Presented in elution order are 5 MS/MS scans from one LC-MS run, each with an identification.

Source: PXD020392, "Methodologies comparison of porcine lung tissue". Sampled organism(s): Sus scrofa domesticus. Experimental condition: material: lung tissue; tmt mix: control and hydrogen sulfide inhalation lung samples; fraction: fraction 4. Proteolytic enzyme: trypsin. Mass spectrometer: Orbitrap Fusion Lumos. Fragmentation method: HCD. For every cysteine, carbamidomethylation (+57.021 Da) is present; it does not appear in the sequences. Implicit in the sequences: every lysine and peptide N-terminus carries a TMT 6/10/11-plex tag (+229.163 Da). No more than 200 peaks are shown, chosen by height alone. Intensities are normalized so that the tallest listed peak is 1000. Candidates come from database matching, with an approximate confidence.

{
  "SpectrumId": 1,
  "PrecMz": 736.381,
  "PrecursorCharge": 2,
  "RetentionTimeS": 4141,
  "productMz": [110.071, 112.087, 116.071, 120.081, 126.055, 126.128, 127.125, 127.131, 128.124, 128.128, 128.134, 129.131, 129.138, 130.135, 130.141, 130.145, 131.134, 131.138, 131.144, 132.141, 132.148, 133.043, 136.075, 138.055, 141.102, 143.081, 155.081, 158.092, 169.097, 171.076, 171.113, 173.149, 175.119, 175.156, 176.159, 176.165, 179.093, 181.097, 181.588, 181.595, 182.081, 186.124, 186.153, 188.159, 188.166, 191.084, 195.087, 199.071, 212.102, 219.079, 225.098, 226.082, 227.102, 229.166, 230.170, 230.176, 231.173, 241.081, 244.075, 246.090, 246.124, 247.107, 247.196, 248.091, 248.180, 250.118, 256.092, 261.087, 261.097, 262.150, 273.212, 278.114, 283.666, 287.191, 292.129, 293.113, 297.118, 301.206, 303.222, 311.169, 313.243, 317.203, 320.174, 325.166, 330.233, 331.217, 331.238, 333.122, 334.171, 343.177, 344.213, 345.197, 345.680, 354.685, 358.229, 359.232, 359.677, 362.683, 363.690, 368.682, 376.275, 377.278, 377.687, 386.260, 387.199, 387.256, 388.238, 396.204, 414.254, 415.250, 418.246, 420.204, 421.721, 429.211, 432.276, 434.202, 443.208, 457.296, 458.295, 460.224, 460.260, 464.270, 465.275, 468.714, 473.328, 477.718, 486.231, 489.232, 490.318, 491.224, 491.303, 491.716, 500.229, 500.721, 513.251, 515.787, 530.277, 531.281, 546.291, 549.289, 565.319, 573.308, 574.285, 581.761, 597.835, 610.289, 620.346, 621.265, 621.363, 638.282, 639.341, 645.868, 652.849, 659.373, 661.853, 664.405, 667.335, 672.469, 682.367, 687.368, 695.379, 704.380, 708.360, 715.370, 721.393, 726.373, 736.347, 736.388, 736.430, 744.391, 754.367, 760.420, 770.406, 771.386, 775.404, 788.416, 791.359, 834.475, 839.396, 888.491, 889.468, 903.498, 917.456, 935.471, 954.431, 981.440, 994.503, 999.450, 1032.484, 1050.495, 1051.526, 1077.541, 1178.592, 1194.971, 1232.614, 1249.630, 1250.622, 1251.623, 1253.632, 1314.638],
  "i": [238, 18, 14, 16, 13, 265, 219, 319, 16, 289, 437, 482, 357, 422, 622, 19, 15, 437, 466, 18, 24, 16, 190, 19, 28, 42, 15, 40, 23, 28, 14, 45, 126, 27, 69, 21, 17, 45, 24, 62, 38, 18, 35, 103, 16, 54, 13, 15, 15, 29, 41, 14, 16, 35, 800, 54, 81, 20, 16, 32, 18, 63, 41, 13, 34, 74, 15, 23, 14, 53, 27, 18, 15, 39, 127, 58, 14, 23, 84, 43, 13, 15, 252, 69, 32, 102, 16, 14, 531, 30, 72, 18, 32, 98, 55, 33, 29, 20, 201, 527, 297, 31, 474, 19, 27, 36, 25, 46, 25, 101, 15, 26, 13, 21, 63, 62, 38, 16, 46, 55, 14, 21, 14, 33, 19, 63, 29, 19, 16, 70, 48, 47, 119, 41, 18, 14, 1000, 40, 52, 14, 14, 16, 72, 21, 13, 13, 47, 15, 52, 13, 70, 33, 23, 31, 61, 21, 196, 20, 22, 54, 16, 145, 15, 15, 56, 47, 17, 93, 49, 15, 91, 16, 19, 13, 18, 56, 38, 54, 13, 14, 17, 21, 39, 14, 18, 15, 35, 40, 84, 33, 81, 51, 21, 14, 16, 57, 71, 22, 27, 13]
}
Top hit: TM[+15.9949]CLTEDK
Certainty: 90%
Competing matches: none found
Mods: oxidation on M2; Matched intensity: 43%
Explained peaks:
m/z 126.128: tag reporter
m/z 127.125: tag reporter
m/z 127.131: tag reporter
m/z 128.124: tag reporter
m/z 128.128: tag reporter
m/z 128.134: tag reporter
m/z 129.131: tag reporter
m/z 129.138: tag reporter
m/z 130.135: tag reporter
m/z 130.141: tag reporter
m/z 130.145: tag reporter
m/z 131.134: tag reporter
m/z 131.138: tag reporter
m/z 131.144: tag reporter
m/z 132.141: tag reporter M+1
m/z 132.148: tag reporter M+1
m/z 133.043: immonium C(cam)
m/z 230.170: whole tag
m/z 231.173: whole tag M+1
m/z 303.222: a1
m/z 331.217: b1
m/z 376.275: y1
m/z 377.278: y1 M+1
m/z 414.254: b2-CH4SO
m/z 491.303: y2
m/z 574.285: b3-CH4SO
m/z 610.289: a3
m/z 620.346: y3
m/z 638.282: b3
m/z 687.368: b4-CH4SO
m/z 704.380: precursor-CH4SO²⁺
m/z 721.393: y4
m/z 788.416: b5-CH4SO
m/z 834.475: y5
m/z 917.456: b6-CH4SO
m/z 994.503: y6
m/z 1032.484: b7-CH4SO
m/z 1077.541: y7-CH4SO

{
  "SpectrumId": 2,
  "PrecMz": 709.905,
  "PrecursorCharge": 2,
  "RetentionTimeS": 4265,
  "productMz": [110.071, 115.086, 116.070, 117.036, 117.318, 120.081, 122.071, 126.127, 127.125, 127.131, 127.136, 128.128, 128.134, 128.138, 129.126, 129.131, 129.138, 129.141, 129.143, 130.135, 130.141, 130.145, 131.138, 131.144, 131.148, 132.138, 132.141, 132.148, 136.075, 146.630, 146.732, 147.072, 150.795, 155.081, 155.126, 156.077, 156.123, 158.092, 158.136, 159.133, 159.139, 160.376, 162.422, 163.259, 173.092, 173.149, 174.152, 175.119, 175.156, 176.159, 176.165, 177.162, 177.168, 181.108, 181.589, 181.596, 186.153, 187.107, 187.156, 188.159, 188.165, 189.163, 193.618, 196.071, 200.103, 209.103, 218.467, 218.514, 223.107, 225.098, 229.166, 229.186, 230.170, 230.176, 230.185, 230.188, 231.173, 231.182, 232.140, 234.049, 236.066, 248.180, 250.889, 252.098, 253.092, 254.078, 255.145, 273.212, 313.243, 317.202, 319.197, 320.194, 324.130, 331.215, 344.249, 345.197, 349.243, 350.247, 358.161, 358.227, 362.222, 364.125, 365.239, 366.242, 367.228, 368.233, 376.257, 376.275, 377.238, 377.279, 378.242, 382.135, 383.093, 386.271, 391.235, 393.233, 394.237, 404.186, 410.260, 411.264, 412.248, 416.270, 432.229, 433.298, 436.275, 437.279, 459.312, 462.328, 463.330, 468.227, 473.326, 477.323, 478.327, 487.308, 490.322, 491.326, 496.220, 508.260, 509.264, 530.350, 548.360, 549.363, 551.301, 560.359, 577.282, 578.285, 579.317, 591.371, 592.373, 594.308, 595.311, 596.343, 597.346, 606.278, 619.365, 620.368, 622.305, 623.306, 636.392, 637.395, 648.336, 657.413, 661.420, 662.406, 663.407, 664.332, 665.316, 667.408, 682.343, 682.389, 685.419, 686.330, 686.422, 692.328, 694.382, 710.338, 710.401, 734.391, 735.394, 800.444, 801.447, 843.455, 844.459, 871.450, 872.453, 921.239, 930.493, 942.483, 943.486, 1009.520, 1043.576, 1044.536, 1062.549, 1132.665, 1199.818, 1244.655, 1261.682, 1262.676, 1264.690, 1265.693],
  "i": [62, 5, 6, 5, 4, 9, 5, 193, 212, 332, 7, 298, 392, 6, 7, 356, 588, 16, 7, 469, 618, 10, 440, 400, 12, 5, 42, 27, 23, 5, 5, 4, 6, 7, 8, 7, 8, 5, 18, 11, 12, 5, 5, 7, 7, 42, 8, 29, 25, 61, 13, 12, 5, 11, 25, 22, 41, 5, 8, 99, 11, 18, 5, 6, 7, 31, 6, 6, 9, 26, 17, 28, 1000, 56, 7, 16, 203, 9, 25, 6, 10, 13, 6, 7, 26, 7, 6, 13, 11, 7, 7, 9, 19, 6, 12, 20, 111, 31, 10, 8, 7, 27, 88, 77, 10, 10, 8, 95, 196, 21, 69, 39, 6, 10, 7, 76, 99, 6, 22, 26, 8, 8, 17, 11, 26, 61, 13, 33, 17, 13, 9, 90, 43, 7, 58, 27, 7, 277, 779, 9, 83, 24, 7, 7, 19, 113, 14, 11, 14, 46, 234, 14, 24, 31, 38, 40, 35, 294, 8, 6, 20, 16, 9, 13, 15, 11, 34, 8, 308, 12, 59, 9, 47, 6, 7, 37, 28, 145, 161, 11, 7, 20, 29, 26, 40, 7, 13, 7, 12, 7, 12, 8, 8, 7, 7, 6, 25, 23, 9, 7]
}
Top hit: FIEDHATK
Certainty: 99%
Competing matches: none found
Mods: only the fixed ones; Matched intensity: 58%
Explained peaks:
m/z 110.071: immonium H
m/z 120.081: immonium F
m/z 126.127: tag reporter
m/z 127.125: tag reporter
m/z 127.131: tag reporter
m/z 127.136: tag reporter
m/z 128.128: tag reporter
m/z 128.134: tag reporter
m/z 128.138: tag reporter
m/z 129.126: tag reporter
m/z 129.131: tag reporter
m/z 129.138: tag reporter
m/z 129.141: tag reporter
m/z 129.143: tag reporter
m/z 130.135: tag reporter
m/z 130.141: tag reporter
m/z 130.145: tag reporter
m/z 131.138: tag reporter
m/z 131.144: tag reporter
m/z 131.148: tag reporter
m/z 230.170: whole tag
m/z 349.243: a1
m/z 350.247: a1 M+1
m/z 376.275: y1
m/z 377.238: b1
m/z 377.279: y1 M+1
m/z 378.242: b1 M+1
m/z 459.312: y2-H2O
m/z 462.328: a2
m/z 463.330: a2 M+1
m/z 477.323: y2
m/z 478.327: y2 M+1
m/z 490.322: b2
m/z 491.326: b2 M+1
m/z 530.350: y3-H2O
m/z 548.360: y3
m/z 549.363: y3 M+1
m/z 591.371: a3
m/z 619.365: b3
m/z 667.408: y4-H2O
m/z 685.419: y4
m/z 686.422: y4 M+1
m/z 734.391: b4
m/z 800.444: y5
m/z 801.447: y5 M+1
m/z 843.455: a5
m/z 871.450: b5
m/z 942.483: b6

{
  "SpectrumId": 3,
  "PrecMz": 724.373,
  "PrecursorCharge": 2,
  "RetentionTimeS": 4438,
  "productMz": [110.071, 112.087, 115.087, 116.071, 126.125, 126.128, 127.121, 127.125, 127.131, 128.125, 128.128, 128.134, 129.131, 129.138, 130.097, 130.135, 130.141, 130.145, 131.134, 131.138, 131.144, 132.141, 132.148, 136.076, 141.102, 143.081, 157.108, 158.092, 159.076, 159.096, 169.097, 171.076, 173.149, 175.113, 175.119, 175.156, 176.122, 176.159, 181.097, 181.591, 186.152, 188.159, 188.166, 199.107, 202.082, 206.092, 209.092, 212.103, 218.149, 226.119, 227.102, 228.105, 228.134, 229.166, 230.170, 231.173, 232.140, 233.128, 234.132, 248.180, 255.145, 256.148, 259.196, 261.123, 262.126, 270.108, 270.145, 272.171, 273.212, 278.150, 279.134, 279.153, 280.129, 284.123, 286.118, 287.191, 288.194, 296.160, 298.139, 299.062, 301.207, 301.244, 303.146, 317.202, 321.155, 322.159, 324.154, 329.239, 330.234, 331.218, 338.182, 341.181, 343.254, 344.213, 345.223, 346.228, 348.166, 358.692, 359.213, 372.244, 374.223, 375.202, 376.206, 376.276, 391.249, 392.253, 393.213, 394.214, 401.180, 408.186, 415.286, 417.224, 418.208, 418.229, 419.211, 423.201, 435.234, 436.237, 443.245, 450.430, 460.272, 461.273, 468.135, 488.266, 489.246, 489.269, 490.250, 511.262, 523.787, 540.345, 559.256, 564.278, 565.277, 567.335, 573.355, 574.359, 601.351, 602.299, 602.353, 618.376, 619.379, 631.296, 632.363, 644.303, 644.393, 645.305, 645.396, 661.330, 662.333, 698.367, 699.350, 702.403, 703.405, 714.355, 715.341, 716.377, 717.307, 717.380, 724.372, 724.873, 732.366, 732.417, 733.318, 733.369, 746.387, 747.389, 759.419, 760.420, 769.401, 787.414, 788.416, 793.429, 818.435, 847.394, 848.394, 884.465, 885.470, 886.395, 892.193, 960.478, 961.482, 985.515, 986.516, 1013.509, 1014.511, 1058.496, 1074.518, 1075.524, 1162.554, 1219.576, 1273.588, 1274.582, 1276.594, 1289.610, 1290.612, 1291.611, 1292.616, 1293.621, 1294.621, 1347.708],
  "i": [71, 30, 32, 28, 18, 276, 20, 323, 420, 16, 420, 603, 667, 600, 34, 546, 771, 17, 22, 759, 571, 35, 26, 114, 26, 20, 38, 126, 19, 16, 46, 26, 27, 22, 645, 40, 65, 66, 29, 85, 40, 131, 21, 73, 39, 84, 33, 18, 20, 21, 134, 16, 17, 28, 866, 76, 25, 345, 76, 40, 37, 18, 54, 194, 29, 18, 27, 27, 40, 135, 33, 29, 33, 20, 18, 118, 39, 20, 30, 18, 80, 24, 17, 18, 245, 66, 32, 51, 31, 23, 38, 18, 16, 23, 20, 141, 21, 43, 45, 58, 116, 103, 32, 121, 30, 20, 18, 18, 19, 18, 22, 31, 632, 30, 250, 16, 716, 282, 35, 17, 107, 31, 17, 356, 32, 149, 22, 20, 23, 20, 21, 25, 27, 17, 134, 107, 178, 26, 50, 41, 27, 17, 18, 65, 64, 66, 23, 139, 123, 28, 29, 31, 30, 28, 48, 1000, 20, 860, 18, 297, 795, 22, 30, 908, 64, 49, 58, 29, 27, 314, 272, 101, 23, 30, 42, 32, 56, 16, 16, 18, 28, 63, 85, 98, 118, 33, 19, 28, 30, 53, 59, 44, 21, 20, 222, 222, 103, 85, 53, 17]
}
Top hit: GSNLDAPEPYR
Certainty: 99%
Competing matches: none found
Mods: only the fixed ones; Matched intensity: 75%; Taxon: Sus scrofa
Explained peaks:
m/z 112.087: immonium R-NH3
m/z 126.125: tag reporter
m/z 126.128: tag reporter
m/z 127.121: tag reporter
m/z 127.125: tag reporter
m/z 127.131: tag reporter
m/z 128.125: tag reporter
m/z 128.128: tag reporter
m/z 128.134: tag reporter
m/z 129.131: tag reporter
m/z 129.138: tag reporter
m/z 130.135: tag reporter
m/z 130.141: tag reporter
m/z 130.145: tag reporter
m/z 131.134: tag reporter
m/z 131.138: tag reporter
m/z 131.144: tag reporter
m/z 132.141: tag reporter M+1
m/z 132.148: tag reporter M+1
m/z 136.076: immonium Y
m/z 141.102: internal AP-CO
m/z 157.108: y1-H2O
m/z 158.092: y1-NH3
m/z 159.096: y1-NH3 M+1
m/z 169.097: internal AP
m/z 175.119: y1
m/z 176.122: y1 M+1
m/z 199.107: internal PE-CO
m/z 202.082: internal SN
m/z 209.092: internal PE-H2O
m/z 227.102: internal PE
m/z 228.105: internal PE M+1
m/z 228.134: internal NL
m/z 230.170: whole tag
m/z 231.173: whole tag M+1
m/z 233.128: internal PY-CO
m/z 234.132: internal PY-CO M+1
m/z 259.196: a1
m/z 261.123: internal PY
m/z 262.126: internal PY M+1
m/z 280.129: internal APE-H2O
m/z 284.123: internal DAP
m/z 287.191: b1
m/z 288.194: b1 M+1
m/z 298.139: internal APE
m/z 321.155: y2-NH3
m/z 322.159: y2-NH3 M+1
m/z 324.154: internal PEP
m/z 338.182: y2
m/z 346.228: a2
m/z 374.223: b2
m/z 417.224: y3-H2O
m/z 418.208: y3-NH3
m/z 419.211: y3-NH3 M+1
m/z 435.234: y3
m/z 436.237: y3 M+1
m/z 460.272: a3
m/z 461.273: a3 M+1
m/z 488.266: b3
m/z 489.269: b3 M+1
m/z 564.278: y4
m/z 573.355: a4
m/z 601.351: b4
m/z 602.353: b4 M+1
m/z 644.303: y5-NH3
m/z 661.330: y5
m/z 662.333: y5 M+1
m/z 698.367: b5-H2O
m/z 699.350: b5-NH3
m/z 714.355: y6-H2O
m/z 715.341: y6-NH3
m/z 716.377: b5
m/z 717.380: b5 M+1
m/z 724.372: precursor²⁺
m/z 732.366: y6
m/z 759.419: a6
m/z 760.420: a6 M+1
m/z 769.401: b6-H2O
m/z 787.414: b6
m/z 788.416: b6 M+1
m/z 847.394: y7
m/z 884.465: b7
m/z 960.478: y8
m/z 985.515: a8
m/z 1013.509: b8
m/z 1014.511: b8 M+1
m/z 1074.518: y9

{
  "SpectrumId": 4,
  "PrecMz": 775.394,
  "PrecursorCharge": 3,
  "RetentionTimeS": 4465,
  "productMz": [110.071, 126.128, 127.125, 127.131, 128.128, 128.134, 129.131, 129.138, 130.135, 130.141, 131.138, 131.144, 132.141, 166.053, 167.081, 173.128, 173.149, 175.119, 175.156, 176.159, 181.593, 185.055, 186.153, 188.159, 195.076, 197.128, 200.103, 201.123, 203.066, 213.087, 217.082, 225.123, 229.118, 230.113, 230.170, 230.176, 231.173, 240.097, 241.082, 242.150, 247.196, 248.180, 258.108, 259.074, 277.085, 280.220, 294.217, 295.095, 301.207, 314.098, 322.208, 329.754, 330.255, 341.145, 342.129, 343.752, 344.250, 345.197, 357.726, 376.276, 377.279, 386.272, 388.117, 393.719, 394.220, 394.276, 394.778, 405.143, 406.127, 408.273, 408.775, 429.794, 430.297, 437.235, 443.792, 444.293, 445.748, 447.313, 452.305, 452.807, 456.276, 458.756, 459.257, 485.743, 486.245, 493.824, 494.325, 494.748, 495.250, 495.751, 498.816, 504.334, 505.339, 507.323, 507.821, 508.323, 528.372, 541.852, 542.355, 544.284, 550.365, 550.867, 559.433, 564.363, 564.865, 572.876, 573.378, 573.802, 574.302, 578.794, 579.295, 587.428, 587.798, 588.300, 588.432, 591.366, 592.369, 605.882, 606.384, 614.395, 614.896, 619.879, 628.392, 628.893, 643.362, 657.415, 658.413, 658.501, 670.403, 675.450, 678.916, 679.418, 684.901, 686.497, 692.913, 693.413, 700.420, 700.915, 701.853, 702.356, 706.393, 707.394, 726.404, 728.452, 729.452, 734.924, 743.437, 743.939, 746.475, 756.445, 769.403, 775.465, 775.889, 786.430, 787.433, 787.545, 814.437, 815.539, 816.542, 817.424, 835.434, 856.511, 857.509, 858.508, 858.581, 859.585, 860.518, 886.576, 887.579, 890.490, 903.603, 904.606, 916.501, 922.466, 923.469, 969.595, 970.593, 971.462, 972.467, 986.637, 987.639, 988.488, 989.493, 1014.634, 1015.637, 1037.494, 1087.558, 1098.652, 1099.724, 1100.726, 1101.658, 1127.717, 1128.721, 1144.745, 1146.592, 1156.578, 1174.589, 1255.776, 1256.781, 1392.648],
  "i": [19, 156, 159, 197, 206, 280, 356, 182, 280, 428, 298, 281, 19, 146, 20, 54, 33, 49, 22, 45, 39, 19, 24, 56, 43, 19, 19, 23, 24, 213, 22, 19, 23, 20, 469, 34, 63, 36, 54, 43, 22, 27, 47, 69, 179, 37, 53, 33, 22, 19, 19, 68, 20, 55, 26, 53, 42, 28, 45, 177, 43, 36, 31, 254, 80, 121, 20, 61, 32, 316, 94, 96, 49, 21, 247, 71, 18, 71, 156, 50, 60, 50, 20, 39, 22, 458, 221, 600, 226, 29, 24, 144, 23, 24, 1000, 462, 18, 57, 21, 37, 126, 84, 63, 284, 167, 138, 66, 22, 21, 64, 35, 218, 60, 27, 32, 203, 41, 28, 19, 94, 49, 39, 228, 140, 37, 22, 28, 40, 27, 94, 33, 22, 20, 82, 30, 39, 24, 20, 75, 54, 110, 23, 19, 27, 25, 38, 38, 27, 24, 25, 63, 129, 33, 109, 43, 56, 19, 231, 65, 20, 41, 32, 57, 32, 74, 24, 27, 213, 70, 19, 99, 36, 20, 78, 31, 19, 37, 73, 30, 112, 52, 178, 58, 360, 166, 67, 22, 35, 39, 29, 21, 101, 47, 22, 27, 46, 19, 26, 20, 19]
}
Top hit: RSPTDSDVSLDSEDSGAK
Certainty: 99%
Competing matches: none found
Mods: only the fixed ones; Matched intensity: 39%
Explained peaks:
m/z 126.128: tag reporter
m/z 127.125: tag reporter
m/z 127.131: tag reporter
m/z 128.128: tag reporter
m/z 128.134: tag reporter
m/z 129.131: tag reporter
m/z 129.138: tag reporter
m/z 130.135: tag reporter
m/z 130.141: tag reporter
m/z 131.138: tag reporter
m/z 131.144: tag reporter
m/z 132.141: tag reporter M+1
m/z 230.170: whole tag
m/z 231.173: whole tag M+1
m/z 376.276: y1
m/z 377.279: y1 M+1
m/z 386.272: b1
m/z 393.719: b5²⁺
m/z 394.220: b5²⁺ M+1
m/z 437.235: b6²⁺
m/z 447.313: y2
m/z 456.276: b2-NH3
m/z 485.743: b7-H2O²⁺
m/z 486.245: b7-H2O²⁺ M+1
m/z 494.748: b7²⁺
m/z 495.250: b7²⁺ M+1
m/z 495.751: b7²⁺ M+2
m/z 504.334: y3
m/z 505.339: y3 M+1
m/z 544.284: b8²⁺
m/z 578.794: b9-H2O²⁺
m/z 579.295: b9-H2O²⁺ M+1
m/z 587.798: b9²⁺
m/z 588.300: b9²⁺ M+1
m/z 591.366: y4
m/z 592.369: y4 M+1
m/z 701.853: b11²⁺
m/z 702.356: b11²⁺ M+1
m/z 706.393: y5
m/z 707.394: y5 M+1
m/z 786.430: b5
m/z 787.433: b5 M+1
m/z 817.424: y6-H2O
m/z 835.434: y6
m/z 922.466: y7
m/z 923.469: y7 M+1
m/z 971.462: b7-NH3
m/z 972.467: b7-NH3 M+1
m/z 988.488: b7
m/z 989.493: b7 M+1
m/z 1037.494: y8
m/z 1087.558: b8
m/z 1146.592: a9
m/z 1156.578: b9-H2O
m/z 1174.589: b9

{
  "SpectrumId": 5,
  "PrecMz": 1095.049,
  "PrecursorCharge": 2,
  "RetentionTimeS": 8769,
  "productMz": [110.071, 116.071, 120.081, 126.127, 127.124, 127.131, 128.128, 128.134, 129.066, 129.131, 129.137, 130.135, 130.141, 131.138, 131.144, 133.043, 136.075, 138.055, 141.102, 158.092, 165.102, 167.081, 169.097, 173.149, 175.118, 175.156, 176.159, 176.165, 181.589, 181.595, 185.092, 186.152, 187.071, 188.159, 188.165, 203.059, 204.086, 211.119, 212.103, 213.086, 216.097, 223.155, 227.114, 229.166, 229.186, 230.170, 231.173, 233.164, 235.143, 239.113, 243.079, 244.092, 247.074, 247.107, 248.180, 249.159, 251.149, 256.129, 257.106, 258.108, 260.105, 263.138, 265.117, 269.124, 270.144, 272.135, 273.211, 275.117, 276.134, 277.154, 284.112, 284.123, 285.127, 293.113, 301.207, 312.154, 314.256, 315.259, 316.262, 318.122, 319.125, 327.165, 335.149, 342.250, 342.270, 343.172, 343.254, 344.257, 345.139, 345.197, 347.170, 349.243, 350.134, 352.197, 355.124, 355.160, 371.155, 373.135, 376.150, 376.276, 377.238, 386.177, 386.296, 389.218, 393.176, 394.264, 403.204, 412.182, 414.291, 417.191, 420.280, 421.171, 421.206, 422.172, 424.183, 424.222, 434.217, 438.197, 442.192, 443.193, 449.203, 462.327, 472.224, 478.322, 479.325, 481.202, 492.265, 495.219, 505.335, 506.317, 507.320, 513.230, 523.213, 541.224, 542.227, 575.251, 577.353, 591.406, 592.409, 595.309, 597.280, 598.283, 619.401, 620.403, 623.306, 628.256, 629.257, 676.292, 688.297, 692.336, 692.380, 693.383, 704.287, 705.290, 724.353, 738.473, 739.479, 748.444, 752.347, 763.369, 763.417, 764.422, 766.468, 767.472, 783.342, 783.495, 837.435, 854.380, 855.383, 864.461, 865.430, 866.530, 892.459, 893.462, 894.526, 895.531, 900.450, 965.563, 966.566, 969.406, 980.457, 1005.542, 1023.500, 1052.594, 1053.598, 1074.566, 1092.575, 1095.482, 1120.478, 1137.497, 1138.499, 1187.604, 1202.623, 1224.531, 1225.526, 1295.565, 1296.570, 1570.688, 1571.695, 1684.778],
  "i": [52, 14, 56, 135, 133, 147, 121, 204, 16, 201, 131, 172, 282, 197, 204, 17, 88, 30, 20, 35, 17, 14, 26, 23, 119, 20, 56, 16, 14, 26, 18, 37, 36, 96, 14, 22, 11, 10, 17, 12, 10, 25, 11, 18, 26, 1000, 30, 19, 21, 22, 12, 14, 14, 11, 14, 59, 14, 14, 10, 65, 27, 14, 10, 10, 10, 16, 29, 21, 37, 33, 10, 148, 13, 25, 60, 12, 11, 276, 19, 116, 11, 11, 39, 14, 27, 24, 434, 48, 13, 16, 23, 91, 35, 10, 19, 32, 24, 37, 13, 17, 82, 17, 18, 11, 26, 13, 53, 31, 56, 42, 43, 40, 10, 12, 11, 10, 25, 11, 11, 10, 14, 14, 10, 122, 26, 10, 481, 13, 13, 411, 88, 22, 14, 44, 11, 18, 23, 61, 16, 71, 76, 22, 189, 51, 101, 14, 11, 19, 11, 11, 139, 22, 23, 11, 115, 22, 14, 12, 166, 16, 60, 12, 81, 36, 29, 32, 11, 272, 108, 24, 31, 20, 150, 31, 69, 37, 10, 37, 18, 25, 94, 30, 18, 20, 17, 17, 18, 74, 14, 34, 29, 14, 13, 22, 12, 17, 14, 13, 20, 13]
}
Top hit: LYIFQASPADAGEYVCR
Certainty: 99%
Competing matches: none found
Mods: only the fixed ones; Matched intensity: 64%
Explained peaks:
m/z 120.081: immonium F
m/z 126.127: tag reporter
m/z 127.124: tag reporter
m/z 127.131: tag reporter
m/z 128.128: tag reporter
m/z 128.134: tag reporter
m/z 129.131: tag reporter
m/z 129.137: tag reporter
m/z 130.135: tag reporter
m/z 130.141: tag reporter
m/z 131.138: tag reporter
m/z 131.144: tag reporter
m/z 133.043: immonium C(cam)
m/z 136.075: immonium Y
m/z 158.092: y1-NH3
m/z 175.118: y1
m/z 230.170: whole tag
m/z 231.173: whole tag M+1
m/z 244.092: internal DAG
m/z 256.129: internal ASP
m/z 258.108: internal ADA
m/z 284.123: internal PAD
m/z 285.127: internal PAD M+1
m/z 315.259: a1
m/z 316.262: a1 M+1
m/z 318.122: y2-NH3
m/z 319.125: y2-NH3 M+1
m/z 327.165: internal ASPA
m/z 335.149: y2
m/z 343.254: b1
m/z 344.257: b1 M+1
m/z 347.170: internal FQA
m/z 350.134: internal GEY
m/z 355.160: internal PADA
m/z 371.155: internal SPAD
m/z 373.135: internal DAGE
m/z 389.218: internal IFQ
m/z 412.182: internal PADAG
m/z 417.191: y3-NH3
m/z 421.171: internal AGEY
m/z 422.172: internal AGEY M+1
m/z 424.222: internal YIF
m/z 434.217: y3
m/z 449.203: internal GEYV
m/z 478.322: a2
m/z 479.325: a2 M+1
m/z 506.317: b2
m/z 507.320: b2 M+1
m/z 541.224: internal PADAGE
m/z 542.227: internal PADAGE M+1
m/z 591.406: a3
m/z 592.409: a3 M+1
m/z 597.280: y4
m/z 598.283: y4 M+1
m/z 619.401: b3
m/z 620.403: b3 M+1
m/z 738.473: a4
m/z 739.479: a4 M+1
m/z 766.468: b4
m/z 767.472: b4 M+1
m/z 783.342: y6
m/z 854.380: y7
m/z 855.383: y7 M+1
m/z 866.530: a5
m/z 894.526: b5
m/z 895.531: b5 M+1
m/z 965.563: b6
m/z 966.566: b6 M+1
m/z 969.406: y8
m/z 1052.594: b7
m/z 1053.598: b7 M+1
m/z 1120.478: y10-NH3
m/z 1137.497: y10
m/z 1138.499: y10 M+1
m/z 1224.531: y11
m/z 1225.526: y11 M+1
m/z 1295.565: y12
m/z 1296.570: y12 M+1
m/z 1570.688: y14
m/z 1571.695: y14 M+1
Likely co-fragmented peptide: ALYDAELSQMQTHISDTSVVLSM[+15.9949]DNNR, 3+, precursor 1095.20. Ions: y3 403.204, b2 414.291, b3 577.353, b4 692.380, b5 763.417, b6 892.459, b7 1005.542, b8 1092.575